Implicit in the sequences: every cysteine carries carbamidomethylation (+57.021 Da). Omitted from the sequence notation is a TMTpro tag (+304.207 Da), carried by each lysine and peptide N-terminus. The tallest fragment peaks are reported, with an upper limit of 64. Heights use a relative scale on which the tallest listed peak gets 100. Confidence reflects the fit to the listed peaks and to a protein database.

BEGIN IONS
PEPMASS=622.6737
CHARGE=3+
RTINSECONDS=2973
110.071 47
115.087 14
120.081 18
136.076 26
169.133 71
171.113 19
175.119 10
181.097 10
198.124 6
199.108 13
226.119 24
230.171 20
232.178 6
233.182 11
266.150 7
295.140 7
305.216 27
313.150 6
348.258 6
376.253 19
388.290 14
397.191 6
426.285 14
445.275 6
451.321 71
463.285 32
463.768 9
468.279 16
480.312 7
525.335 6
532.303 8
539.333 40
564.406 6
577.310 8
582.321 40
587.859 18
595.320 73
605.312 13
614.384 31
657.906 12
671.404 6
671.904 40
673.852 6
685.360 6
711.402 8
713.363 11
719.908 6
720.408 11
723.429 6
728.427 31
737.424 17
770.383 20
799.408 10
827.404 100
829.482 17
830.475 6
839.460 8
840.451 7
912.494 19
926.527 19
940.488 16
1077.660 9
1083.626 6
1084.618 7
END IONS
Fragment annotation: b5 = 827.404 | y1 = 451.321 | b2 = 582.321 | y2 = 614.384 | y3 = 728.427 | tag ion = 305.216 | imm. Y = 136.076 | b4 = 770.383 | a6 = 912.494 | y5 = 926.527 | y4 = 829.482 | b6 = 940.488 | b1 = 468.279 | b3 = 713.363 | a5 = 799.408 | y5^2+ = 463.768 | y3-NH3 = 711.402 | PTN-H2O internal = 295.140 | PTN internal = 313.150 | a3 = 685.360
Rank 1: YNMGGIPTNYK [0.99]
PTMs: only the fixed ones | Molecular formula: C72[13C]14H134N16[15N]4O23S | Theoretical neutral mass: 1865.0003 Da | Mass error: -0.5 ppm | Matched intensity: 41% | Backbone bonds with an ion: 10 of 10 | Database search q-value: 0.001 | Source protein: Succinate dehydrogenase [ubiquinone] flavoprotein subunit, mitochondrial (SDHA, P31040) | Residues: 408-418 | Protein's organism: Homo sapiens | Cleavage: one end was not made by the enzyme | Residues the ladder does not order: none

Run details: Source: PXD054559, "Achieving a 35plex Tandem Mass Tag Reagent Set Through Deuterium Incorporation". The sample derives from Homo sapiens. Sample details: material: cells. Digest: trypsin. Frag. method: HCD.